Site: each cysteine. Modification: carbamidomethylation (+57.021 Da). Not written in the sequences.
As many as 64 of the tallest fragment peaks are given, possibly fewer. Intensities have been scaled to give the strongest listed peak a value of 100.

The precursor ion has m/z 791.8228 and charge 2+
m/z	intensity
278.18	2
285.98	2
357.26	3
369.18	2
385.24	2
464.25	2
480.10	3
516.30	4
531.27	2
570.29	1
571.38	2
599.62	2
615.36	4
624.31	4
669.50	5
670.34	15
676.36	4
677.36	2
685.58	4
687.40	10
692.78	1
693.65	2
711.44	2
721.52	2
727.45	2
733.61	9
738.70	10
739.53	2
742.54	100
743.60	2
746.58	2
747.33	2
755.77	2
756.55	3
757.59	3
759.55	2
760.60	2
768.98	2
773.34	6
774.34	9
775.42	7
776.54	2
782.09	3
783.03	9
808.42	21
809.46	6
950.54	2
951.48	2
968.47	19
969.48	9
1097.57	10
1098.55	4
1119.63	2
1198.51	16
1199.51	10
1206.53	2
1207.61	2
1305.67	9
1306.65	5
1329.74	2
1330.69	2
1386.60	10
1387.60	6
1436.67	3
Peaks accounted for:
278.18	y2
464.25	y4
624.31	y5
711.44	y6
808.42	y7
968.47	y8
1097.57	y9
1198.51	y10
1386.60	y12
742.54	y13 2+
385.24	b4
615.36	b6
775.42	b7
1305.67	b12
1436.67	b13
951.48	y8-NH3
733.61	y13-H2O 2+
357.26	a4
783.03	parent-H2O 2+
776.54	b7 iso1
809.46	y7 iso1
969.48	y8 iso1
1098.55	y9 iso1
1199.51	y10 iso1
1306.65	b12 iso1
1387.60	y12 iso1
Candidates, best first:
1. VPGMTECPSCGEMK, 99%
Mods: only the fixed ones; Calculated mass: 1581.6296 Da; Precursor mass error: +0.9 ppm; Bonds covered: 11 of 13; Taxon: Bacillus subtilis; Measured neutral mass: 1581.631 Da; Termini: one end was not made by the enzyme

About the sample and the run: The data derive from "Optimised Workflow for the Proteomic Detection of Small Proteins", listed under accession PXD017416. Source organism: Bacillus subtilis subsp. subtilis str. 168. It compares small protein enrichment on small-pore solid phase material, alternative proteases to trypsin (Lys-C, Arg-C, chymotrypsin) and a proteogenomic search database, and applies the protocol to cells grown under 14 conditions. Conditions of this sample: strain: 168 trp+; material: cells (intracellular proteins); extract: Lys-C digest; method: LTQ Orbitrap Elite, CID. Proteolysis was carried out with trypsin. Fragment ions were generated by CID. MS2 resolution: low (0.5 m/z tolerance).